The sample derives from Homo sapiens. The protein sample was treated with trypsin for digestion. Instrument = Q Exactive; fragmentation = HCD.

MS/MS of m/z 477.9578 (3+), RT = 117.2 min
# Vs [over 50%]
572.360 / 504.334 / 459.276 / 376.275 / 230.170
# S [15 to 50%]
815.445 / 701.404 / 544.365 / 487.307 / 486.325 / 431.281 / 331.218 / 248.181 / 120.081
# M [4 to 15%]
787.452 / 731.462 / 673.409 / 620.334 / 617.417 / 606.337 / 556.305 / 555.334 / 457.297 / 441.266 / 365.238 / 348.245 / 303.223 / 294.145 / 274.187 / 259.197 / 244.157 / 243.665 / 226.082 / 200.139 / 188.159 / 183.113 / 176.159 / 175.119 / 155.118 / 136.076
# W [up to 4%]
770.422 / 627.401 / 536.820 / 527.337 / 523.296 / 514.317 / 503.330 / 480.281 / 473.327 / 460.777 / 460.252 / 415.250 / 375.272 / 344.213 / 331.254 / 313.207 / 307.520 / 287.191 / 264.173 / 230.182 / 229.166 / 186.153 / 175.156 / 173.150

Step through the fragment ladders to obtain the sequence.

Precursor at m/z 477.9578 and 3+, hence neutral mass 1430.852 Da.

y series from the C-terminal end, starting value H2O + H+ (19.018):
y1 376.275: +357.257 = K(+229.16)
y2 504.334: +128.059 = Q
y3 617.417: +113.083 = L/I
y4 731.462: +114.045 = N
How far from the last y ion to MH+? 700.40 = a gap, left open

The b ions, taken from the N-terminus, build up from a proton (1.007):
b1 331.218: +330.211 = T with the terminal +229.16
b2 459.276: +128.058 = Q
b3 572.360: +113.084 = L/I
b4 701.404: +129.044 = E
b5 815.445: +114.041 = N
MH+ - H2O - last b ion: 598.40 = a gap, left open

Matched to [TMT6plex]-TQLENIQK[TMT6plex], 1430.850 Da calc. The masses do not tell L from I, so that choice is not read from the ladders.

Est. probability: 0.99
Peak assignments:
ion	m/z
b2	459.276
y1	376.275
cleaved tag	230.170
y2	504.334
b3	572.360
b4	701.404
b5	815.445
b1	331.218
a3	544.365
a2	431.281
y2-H2O	486.325
y3	617.417
a5	787.452
a4	673.409
y4	731.462
a1	303.223
b3-NH3	555.334
b2-H2O	441.266
y2-NH3²⁺	244.157